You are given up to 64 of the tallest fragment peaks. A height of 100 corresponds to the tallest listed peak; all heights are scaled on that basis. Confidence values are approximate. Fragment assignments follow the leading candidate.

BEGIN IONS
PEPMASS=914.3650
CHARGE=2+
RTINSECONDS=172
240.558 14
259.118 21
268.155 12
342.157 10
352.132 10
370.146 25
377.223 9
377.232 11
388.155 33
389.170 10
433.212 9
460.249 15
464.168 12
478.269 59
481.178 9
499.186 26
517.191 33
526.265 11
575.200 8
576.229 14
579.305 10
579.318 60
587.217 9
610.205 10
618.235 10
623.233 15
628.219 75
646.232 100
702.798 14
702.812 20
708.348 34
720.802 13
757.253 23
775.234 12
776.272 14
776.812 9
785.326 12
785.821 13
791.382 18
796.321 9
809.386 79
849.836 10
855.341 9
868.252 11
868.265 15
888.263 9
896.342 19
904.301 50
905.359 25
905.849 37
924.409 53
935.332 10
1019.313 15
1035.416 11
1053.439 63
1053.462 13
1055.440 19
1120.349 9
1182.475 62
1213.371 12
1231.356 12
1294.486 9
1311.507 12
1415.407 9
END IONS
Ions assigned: 646.232 b(5), 809.386 y(7), 628.219 b(5)-H2O, 924.409 y(8), 904.301 b(7), 905.849 prec-NH3^2, 708.348 y(6), 905.359 prec-H2O^2, 757.253 b(6)-H2O, 791.382 y(7)-H2O, 1019.313 b(8), 460.249 y(4)-H2O, 785.821 y(13)^2 isotope, 1053.462 y(9), 720.802 y(12)^2, 785.326 y(13)^2, 849.836 y(14)^2, 579.305 y(5), 776.812 y(13)-NH3^2
Leading candidate: EEEEEEEDTETTETK
Match confidence: high
Modifications: none
Bond coverage: 9 of 14
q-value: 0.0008
Observed mass: 1826.715 Da

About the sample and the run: The sample originates from Mus musculus. Conditions of this sample: method: nanoLC-MS/MS, timsTOF Pro. The protease used was trypsin.